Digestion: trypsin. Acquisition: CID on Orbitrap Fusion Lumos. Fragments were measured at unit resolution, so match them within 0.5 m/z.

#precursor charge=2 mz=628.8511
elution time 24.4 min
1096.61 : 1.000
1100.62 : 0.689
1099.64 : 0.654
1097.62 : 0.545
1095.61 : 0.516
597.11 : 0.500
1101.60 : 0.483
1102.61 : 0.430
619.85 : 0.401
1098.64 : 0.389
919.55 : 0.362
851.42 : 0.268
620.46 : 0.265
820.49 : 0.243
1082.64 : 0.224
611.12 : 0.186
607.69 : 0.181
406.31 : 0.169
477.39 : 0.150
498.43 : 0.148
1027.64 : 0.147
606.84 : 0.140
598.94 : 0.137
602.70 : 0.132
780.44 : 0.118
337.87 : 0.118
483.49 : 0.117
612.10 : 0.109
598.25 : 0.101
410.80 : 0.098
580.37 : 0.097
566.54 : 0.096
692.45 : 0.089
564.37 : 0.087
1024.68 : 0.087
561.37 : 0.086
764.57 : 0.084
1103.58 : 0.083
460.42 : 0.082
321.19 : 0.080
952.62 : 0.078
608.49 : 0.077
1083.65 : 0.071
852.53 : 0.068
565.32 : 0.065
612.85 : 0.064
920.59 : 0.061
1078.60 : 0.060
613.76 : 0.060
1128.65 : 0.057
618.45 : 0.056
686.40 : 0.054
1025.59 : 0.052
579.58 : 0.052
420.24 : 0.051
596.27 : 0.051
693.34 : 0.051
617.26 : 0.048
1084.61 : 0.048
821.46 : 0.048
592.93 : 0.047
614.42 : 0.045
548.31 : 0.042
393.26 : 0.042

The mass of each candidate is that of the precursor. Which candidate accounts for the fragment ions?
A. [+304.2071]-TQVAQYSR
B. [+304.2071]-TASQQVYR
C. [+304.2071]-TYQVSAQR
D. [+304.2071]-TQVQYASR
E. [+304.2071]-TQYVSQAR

(B)
How many b and y ions does each candidate match? 3 for A, 12 for B, 3 for C, 3 for D and 3 for E.

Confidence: 99%
Peak annotations:
780.44	y6
851.42	y7
406.31	b1
477.39	b2
564.37	b3
692.45	b4
820.49	b5
919.55	b6
1082.64	b7
321.19	y2-NH3
420.24	y3-NH3
548.31	y4-NH3
619.85	p-H2O++
821.46	b5 iso1
852.53	y7 iso1
920.59	b6 iso1
1083.65	b7 iso1